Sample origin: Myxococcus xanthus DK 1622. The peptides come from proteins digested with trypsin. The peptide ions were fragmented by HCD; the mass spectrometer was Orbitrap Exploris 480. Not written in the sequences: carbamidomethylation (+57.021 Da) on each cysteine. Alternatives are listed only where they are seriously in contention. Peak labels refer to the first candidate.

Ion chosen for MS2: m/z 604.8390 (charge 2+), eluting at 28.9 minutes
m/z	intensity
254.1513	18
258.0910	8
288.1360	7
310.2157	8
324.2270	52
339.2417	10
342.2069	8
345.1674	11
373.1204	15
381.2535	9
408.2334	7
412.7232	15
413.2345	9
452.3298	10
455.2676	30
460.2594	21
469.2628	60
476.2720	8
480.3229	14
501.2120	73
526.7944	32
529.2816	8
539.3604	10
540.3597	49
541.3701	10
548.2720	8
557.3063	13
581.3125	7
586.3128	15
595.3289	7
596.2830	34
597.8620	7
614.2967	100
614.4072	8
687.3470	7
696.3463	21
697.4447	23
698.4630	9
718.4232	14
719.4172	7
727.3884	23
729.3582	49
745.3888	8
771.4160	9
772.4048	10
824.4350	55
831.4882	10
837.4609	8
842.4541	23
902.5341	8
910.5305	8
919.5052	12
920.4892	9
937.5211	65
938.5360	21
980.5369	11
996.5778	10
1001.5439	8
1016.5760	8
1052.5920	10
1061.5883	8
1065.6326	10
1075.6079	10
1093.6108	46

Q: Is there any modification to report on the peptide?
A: No, nothing to report.

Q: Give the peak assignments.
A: 729.3582: y6; 842.4541: y7; 1052.5920: y9; 526.7944: y9++; 254.1513: b3; 480.3229: b5; 980.5369: b9; 1093.6108: b10; 339.2417: y3-H2O; 614.2967: y5-H2O; 824.4350: y7-H2O; 412.7232: y7-H2O++; 937.5211: y8-H2O; 469.2628: y8-H2O++; 1075.6079: b10-H2O; 452.3298: a5; 258.0910: int PC; 310.2157: int VPL; 373.1204: int PCD; 581.3125: int PLLPC; 696.3463: int PLLPCD

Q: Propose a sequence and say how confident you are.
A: GVPLLPCDKIP (prob. 99%)

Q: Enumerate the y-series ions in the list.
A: y6, y7 and y9.

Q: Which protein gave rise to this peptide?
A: Cyclic nucleotide-binding domain protein (MXAN_6249, Q1CYZ5), residues 377 to 387.

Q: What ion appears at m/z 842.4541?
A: For m/z 842.4541, the assignment is y7: the last 7 residues (LPCDKIP), charge 1+.